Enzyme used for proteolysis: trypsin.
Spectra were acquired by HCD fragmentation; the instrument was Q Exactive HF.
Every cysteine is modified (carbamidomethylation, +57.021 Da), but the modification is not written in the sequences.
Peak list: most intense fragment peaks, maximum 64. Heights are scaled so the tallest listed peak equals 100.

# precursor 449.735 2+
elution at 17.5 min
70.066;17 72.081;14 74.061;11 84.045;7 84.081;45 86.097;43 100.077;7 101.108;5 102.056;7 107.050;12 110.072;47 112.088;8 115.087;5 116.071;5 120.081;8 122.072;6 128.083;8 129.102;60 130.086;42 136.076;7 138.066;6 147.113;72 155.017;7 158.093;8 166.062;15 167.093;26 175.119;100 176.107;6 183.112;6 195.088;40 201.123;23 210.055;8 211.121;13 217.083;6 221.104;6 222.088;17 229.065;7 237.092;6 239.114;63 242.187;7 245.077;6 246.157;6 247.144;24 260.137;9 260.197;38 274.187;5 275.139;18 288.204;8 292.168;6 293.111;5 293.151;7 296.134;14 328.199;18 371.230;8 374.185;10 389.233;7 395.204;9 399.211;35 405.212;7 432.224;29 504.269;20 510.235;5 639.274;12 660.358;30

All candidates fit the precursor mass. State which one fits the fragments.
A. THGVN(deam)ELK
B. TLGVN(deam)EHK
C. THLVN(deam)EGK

Option A: THGVN(deam)ELK. Ion matches (b and y): 10 for A, 3 for B and 4 for C.

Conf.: confident
Fragment ions:
imm(V) 72.081
a1 74.061
imm(E-H2O) 84.045
imm(K-NH3) 84.081
imm(L/I) 86.097
imm(K) 101.108
imm(E) 102.056
imm(H) 110.072
y1-H2O 129.102
y1-NH3 130.086
y1 147.113
internal-HG-CO 167.093
internal-HG 195.088
a2 211.121
internal-N(deam)E-CO 217.083
b2-H2O 221.104
b2 239.114
y2-H2O 242.187
internal-N(deam)E 245.077
y2 260.197
b3 296.134
y3-H2O 371.230
b4 395.204
y7^2 399.211
y4 504.269
b5 510.235
b6 639.274
y6 660.358